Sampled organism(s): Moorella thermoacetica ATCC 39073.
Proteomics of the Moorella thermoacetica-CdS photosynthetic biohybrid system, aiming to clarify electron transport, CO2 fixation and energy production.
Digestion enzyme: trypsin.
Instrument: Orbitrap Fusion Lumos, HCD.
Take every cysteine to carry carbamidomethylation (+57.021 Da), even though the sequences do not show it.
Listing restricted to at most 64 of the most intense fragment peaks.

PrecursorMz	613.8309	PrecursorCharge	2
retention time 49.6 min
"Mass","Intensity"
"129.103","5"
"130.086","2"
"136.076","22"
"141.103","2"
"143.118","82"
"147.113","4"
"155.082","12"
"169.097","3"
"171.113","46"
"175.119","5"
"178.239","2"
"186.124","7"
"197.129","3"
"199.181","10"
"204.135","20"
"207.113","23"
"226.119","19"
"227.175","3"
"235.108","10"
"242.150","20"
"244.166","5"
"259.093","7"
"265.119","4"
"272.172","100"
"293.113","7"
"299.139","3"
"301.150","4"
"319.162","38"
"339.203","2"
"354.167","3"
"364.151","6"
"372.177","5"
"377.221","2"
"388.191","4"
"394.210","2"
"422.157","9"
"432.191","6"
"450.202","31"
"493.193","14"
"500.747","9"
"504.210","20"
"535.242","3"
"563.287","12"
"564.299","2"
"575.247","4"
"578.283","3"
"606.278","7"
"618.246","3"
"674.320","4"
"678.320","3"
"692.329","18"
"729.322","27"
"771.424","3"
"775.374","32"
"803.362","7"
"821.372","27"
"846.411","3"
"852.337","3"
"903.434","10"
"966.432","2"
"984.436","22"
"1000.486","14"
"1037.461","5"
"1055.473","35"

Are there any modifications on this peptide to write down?
No.

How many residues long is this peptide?
It has 12 residues.

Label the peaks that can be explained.
y1	175.12
y2	272.17
y6	678.32
y7	775.37
y7 2+	388.19
y8	846.41
y9	903.43
y10	1000.49
y10 2+	500.75
b2	227.18
a2	199.18
internal-PGA	226.12
internal-LPGA	339.20
internal-PGAPA	394.21
internal-PAGYD	504.21
Imm-Y	136.08

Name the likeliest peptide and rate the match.
- LLPGAPAGYDPR, 99%

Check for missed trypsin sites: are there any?
No missed sites.

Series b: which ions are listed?
b2.

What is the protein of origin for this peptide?
Extradiol ring-cleavage dioxygenase, class III enzyme, subunit B (Moth_2295, Q2RG57), residues 189 to 200; number of other genes with the same peptide: 3.